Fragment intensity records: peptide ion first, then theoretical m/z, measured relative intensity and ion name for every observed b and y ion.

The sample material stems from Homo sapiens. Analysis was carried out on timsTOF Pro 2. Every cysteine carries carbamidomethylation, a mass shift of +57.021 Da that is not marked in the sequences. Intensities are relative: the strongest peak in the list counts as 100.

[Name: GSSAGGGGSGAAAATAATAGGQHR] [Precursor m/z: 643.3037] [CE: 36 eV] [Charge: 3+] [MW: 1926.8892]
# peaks
277.643: 100 y(5)^2+
303.130: 18 b(4)
434.723: 52 y(9)^2+
485.247: 71 y(10)^2+
497.258: 21 y(4)
531.216: 47 b(8)
554.279: 21 y(5)
556.284: 44 y(12)^2+
625.316: 25 y(6)
675.269: 32 b(10)
726.364: 61 y(7)
756.369: 9 y(18)^2+
797.401: 38 y(8)
817.344: 42 b(12)
868.438: 51 y(9)
969.486: 62 y(10)
1040.523: 42 y(11)
1111.560: 38 y(12)
1182.597: 17 y(13)
1310.656: 56 y(15)

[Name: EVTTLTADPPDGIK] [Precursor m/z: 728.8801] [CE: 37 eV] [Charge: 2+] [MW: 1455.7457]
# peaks
317.218: 32 y(3)
330.166: 18 b(3)
431.214: 50 b(4)
432.245: 9 y(4)
529.298: 23 y(5)
544.298: 20 b(5)
626.351: 100 y(6)
645.345: 4 b(6)
741.378: 71 y(7)
812.415: 85 y(8)
831.409: 9 b(8)
913.463: 51 y(9)
1026.547: 47 y(10)
1127.594: 32 y(11)
1228.642: 15 y(12)

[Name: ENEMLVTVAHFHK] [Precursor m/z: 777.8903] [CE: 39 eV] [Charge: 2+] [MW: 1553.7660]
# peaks
504.176: 53 b(4)
617.260: 72 b(5)
639.336: 31 y(5)
716.328: 65 b(6)
738.405: 20 y(6)
839.452: 46 y(7)
938.521: 100 y(8)
1051.605: 25 y(9)
1182.645: 30 y(10)

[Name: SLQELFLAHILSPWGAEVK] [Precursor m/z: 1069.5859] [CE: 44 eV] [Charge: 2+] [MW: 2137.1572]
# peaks
329.182: 84 b(3)
458.225: 36 b(4)
503.282: 52 y(5)
571.309: 42 b(5)
718.377: 49 b(6)
786.414: 67 y(7)
831.461: 44 b(7)
873.446: 87 y(8)
902.498: 46 b(8)
986.531: 27 y(9)
1039.557: 100 b(9)
1099.615: 55 y(10)
1152.641: 12 b(10)
1236.674: 58 y(11)
1265.725: 35 b(11)
1307.711: 58 y(12)
1352.757: 41 b(12)
1420.795: 63 y(13)
1567.863: 21 y(14)
1635.889: 11 b(14)

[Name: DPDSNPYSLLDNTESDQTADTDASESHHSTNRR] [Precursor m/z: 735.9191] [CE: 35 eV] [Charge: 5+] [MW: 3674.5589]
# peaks
415.146: 26 b(4)
529.189: 100 b(5)
562.271: 78 y(9)^2+
605.787: 59 y(10)^2+
626.242: 36 b(6)
641.306: 41 y(11)^2+
698.819: 75 y(12)^2+
749.343: 54 y(13)^2+
789.305: 7 b(7)
806.857: 22 y(14)^2+
842.375: 52 y(15)^2+
876.337: 34 b(8)
892.899: 51 y(16)^2+
907.461: 8 y(7)
956.928: 50 y(17)^2+
989.421: 16 b(9)
1014.442: 28 y(18)^2+
1057.958: 34 y(19)^2+
1102.505: 18 b(10)
1122.479: 63 y(20)^2+

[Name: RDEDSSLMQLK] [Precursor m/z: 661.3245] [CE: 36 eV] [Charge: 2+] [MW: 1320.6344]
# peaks
260.197: 38 y(2)
272.135: 38 b(2)
401.178: 53 b(3)
516.205: 39 b(4)
603.237: 100 b(5)
690.269: 34 b(6)
803.353: 49 b(7)
806.444: 10 y(7)
934.393: 31 b(8)
1062.452: 25 b(9)
1175.536: 22 b(10)

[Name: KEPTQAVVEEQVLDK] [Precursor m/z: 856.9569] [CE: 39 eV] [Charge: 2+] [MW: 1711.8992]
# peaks
375.224: 100 y(3)
474.292: 70 y(4)
584.304: 48 b(5)
602.351: 78 y(5)
655.341: 45 b(6)
754.409: 75 b(7)
853.478: 61 b(8)
959.504: 48 y(8)
1058.573: 42 y(9)
1111.563: 43 b(10)
1129.610: 53 y(10)
1239.622: 77 b(11)
1455.769: 83 y(13)

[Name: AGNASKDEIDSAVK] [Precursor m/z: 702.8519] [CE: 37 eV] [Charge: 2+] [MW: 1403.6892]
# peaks
246.181: 55 y(2)
314.146: 100 b(4)
401.178: 60 b(5)
404.250: 51 y(4)
519.277: 66 y(5)
529.273: 61 b(6)
632.361: 21 y(6)
644.300: 63 b(7)
761.404: 60 y(7)
773.342: 61 b(8)
876.431: 65 y(8)
886.427: 51 b(9)
1001.453: 53 b(10)
1004.526: 28 y(9)
1088.485: 47 b(11)
1091.558: 42 y(10)
1159.523: 62 b(12)
1162.595: 43 y(11)

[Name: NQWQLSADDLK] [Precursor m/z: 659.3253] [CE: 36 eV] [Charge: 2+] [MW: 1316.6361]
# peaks
243.109: 18 b(2)
260.197: 23 y(2)
375.224: 28 y(3)
429.188: 36 b(3)
490.251: 25 y(4)
557.247: 28 b(4)
561.288: 15 y(5)
648.320: 78 y(6)
670.331: 10 b(5)
761.404: 100 y(7)
828.400: 24 b(7)
889.463: 44 y(8)
1058.454: 8 b(9)
1075.542: 24 y(9)

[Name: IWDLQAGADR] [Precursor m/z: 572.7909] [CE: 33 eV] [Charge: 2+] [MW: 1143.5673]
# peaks
415.198: 18 b(3)
418.204: 38 y(4)
489.242: 59 y(5)
617.300: 100 y(6)
730.384: 33 y(7)
784.399: 17 b(7)
845.411: 54 y(8)
1031.490: 33 y(9)